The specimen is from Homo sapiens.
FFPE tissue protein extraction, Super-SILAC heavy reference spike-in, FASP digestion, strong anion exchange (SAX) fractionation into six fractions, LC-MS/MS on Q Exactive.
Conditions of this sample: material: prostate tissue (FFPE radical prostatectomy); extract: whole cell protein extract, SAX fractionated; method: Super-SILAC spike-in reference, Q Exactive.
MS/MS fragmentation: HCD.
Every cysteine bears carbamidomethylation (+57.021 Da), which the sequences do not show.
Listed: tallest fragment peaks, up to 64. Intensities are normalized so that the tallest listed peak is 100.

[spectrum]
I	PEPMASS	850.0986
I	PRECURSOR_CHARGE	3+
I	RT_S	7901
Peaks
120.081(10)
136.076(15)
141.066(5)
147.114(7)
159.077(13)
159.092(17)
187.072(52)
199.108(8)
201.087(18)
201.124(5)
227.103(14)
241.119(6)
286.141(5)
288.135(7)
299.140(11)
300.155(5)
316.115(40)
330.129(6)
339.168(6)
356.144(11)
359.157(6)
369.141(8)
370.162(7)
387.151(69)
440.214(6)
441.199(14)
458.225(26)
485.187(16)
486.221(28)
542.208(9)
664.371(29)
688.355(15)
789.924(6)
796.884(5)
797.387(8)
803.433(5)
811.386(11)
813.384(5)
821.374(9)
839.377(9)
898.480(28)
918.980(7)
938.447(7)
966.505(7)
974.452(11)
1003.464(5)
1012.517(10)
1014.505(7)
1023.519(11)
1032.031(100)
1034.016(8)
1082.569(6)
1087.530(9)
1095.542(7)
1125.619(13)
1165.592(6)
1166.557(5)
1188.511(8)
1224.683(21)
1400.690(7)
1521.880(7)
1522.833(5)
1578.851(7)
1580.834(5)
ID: GEEAVPEEEGPTVVLNPHPSLGYK
Estimated confidence: 0.99
Modifications: none | Share of listed intensity explained: 69% | Neutral mass: 2547.274 Da | Order not fixed by the main ion series: G1-E2, P6-E7, G10-V13, P17-H18, P19-Y23
Fragment annotation: 147.114 y(1); 664.371 y(6); 898.480 y(8); 1012.517 y(9); 1125.619 y(10); 1224.683 y(11); 1578.851 y(15); 789.924 y(15)++; 918.980 y(17)++; 1032.031 y(19)++; 187.072 b(2); 316.115 b(3); 387.151 b(4); 486.221 b(5); 1023.519 y(19)-NH3++; 369.141 b(4)-H2O; 159.077 a(2); 359.157 a(4); 458.225 a(5); 199.108 int(PT); 201.087 int(EA); 201.124 int(TV); 227.103 int(PE); 300.155 int(EAV); 330.129 int(EEA); 356.144 int(PEE); 485.187 int(PEEE); 542.208 int(PEEEG); 136.076 immonium Y